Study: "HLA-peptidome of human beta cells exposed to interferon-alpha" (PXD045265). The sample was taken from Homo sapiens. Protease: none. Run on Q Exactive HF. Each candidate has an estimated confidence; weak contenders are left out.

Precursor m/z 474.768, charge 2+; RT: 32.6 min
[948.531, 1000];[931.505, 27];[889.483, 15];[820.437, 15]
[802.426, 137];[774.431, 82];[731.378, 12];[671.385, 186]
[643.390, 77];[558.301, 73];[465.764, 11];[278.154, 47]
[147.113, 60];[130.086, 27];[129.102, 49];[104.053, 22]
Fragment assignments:
| m/z | ion |
|---|---|
| 147.113 | y1 +K |
| 278.154 | y2 +M |
| 671.385 | b6 |
| 802.426 | b7 +M |
| 129.102 | y1-H2O |
| 130.086 | y1-NH3 |
| 774.431 | y7-H2O |
| 643.390 | a6 |
| 465.764 | parent-H2O 2+ |
| 948.531 | parent |
| 104.053 | M immonium |
Peptide: RSLGEKMK
Confidence in the match: very likely
Other candidates: KKREEMK (long shot)
Modified residues: none; Calculated monoisotopic mass: 947.5222 Da; Bonds covered: 2 of 7; Protein: RING finger protein 112 (RNF112, Q9ULX5); Location: 108-115; Species: Homo sapiens; Observed mass: 947.521 Da